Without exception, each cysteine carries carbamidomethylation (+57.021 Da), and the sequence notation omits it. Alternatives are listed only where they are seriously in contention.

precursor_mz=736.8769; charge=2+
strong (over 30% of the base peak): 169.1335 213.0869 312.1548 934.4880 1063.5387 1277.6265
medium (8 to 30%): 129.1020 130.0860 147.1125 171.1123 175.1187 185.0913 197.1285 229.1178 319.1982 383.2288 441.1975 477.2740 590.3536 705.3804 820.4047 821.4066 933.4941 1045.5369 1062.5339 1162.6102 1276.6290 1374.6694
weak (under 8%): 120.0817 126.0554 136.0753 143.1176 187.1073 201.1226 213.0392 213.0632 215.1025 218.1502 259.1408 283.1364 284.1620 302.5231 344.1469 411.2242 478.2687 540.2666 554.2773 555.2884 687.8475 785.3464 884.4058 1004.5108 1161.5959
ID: VPDVEIDDIGTTAK
P(correct): 99%
Elemental formula: C63H105N15O25; Mass error: -0.9 ppm; Cleavages seen: 10 of 13; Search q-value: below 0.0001; Observed mass: 1471.739 Da
Annotation: 129.1020 [y1-H2O], 130.0860 [y1-NH3], 147.1125 [y1], 169.1335 [a2], 197.1285 [b2], 201.1226 [y2-NH3], 218.1502 [y2], 284.1620 [a3], 312.1548 [b3], 319.1982 [y3], 344.1469 [internal-DVE], 383.2288 [a4], 411.2242 [b4], 441.1975 [internal-PDVE], 540.2666 [b5], 590.3536 [y6], 705.3804 [y7], 820.4047 [y8], 933.4941 [y9], 1062.5339 [y10], 1161.5959 [y11], 1276.6290 [y12]

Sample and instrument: Origin (species): Microbacterium sp. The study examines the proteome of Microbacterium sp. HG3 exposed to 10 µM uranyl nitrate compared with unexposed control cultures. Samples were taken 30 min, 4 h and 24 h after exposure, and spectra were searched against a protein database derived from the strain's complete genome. The sample: strain: HG3. Protease used: trypsin. The data come from Q Exactive HF.